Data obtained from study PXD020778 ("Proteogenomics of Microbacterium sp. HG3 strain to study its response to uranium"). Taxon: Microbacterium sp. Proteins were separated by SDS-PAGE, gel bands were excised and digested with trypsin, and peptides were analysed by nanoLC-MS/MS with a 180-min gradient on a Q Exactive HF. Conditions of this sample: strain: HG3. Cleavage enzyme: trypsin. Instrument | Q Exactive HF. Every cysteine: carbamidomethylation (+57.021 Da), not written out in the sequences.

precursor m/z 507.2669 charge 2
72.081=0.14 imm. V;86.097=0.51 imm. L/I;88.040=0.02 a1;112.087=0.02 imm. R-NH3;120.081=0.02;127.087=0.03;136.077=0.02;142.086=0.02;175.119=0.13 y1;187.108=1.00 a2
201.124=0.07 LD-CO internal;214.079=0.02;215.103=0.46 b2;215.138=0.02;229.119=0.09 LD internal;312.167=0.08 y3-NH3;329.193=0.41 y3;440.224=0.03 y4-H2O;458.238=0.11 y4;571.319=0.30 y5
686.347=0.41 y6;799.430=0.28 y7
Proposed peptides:
1) DVLDLEPGR (0.99)
Theoretical neutral mass: 1012.5189 Da | Mass error: +0.3 ppm | Intensity explained: 97% | Bonds covered: 6 of 8 | Residues the ladder does not order: D1-V2, P7-G8